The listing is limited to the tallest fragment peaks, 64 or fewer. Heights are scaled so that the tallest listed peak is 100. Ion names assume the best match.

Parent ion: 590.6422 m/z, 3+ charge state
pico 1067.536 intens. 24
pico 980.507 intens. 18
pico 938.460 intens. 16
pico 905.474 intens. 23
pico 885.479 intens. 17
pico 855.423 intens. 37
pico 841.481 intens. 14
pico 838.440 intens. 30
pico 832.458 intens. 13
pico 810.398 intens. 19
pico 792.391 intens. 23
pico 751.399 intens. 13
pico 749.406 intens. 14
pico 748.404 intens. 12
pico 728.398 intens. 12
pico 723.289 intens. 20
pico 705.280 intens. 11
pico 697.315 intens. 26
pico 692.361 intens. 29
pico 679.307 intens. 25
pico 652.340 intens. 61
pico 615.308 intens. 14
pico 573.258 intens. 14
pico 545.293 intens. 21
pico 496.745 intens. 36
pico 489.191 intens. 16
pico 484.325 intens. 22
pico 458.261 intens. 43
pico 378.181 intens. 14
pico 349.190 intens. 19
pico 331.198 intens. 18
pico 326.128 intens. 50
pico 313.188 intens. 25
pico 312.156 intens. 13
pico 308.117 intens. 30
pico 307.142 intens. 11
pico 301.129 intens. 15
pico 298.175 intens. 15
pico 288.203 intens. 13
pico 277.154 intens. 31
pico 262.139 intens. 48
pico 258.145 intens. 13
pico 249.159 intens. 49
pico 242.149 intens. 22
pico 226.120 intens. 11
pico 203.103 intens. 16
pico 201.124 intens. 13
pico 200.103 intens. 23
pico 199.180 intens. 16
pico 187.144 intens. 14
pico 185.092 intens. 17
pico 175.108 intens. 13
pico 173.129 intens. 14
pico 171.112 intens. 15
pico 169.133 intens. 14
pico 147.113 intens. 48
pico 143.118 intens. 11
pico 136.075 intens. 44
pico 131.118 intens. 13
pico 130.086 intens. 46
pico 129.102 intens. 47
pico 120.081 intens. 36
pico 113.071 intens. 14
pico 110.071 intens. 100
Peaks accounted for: 147.11 -> y1 +K | 331.20 -> y3 +PS | 652.34 -> y6 +PSH | 838.44 -> y8 +SV | 203.10 -> b2 +TT | 458.26 -> b5 +IAA | 129.10 -> y1-H2O | 130.09 -> y1-NH3 | 313.19 -> y3-H2O | 226.12 -> y4-NH3++ | 185.09 -> b2-H2O | 298.18 -> b3-H2O | 175.11 -> a2 | 110.07 -> immonium H
Candidate: TTIAAMETISVPSHPSK
Confidence: near certain
Not ruled out: -
Modified residues: none
Elemental formula: C76H128N20O26S
Monoisotopic mass: 1768.9029 Da
Precursor error: +1.0 ppm
Precursor neutral mass: 1768.905 Da
Order not fixed by the main ion series: I3-A5, M6-I9, S10-V11, P12-H14, P15-S16

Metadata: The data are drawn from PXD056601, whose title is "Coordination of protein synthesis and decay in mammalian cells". The sample was prepared from Mus musculus. Peptides were generated by digestion with trypsin. Spectra from Orbitrap Exploris 480, fragmentation method HCD.